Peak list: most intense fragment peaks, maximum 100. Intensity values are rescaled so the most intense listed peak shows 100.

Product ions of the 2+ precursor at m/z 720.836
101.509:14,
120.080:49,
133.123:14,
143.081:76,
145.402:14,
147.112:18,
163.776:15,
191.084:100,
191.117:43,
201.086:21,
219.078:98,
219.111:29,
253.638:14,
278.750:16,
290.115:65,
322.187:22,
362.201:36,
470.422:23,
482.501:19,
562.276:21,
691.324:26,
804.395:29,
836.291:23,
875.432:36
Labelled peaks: immonium F (120.080), y1 (147.112), a2 (191.084), int. AF-CO (191.117), int. EA (201.086), b2 (219.078), int. AF (219.111), b3 (290.115), y3 (362.201), y5 (562.276), y6 (691.324), y7 (804.395), y8 (875.432)
ID: SMAFEAIEAESQK
Reliability: very high
PTMs: none | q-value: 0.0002 | Order not shown by the fragments: S1-M2, F4-E5, A9-E10, S11-Q12

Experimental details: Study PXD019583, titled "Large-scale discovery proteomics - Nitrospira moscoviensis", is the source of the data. The material is from Nitrospira moscoviensis. Conditions of this sample: run type: fraction series; strain: M-1; genome: NZ_CP011801.1; material: cells; medium: NOB mineral salts medium with nitrite; setting: membrane bioreactor, steady state; extract: soluble protein fraction, high pH reversed-phase fractionated; fraction: high pH fraction 2. Protease used: trypsin. Acquisition was done on Q Exactive.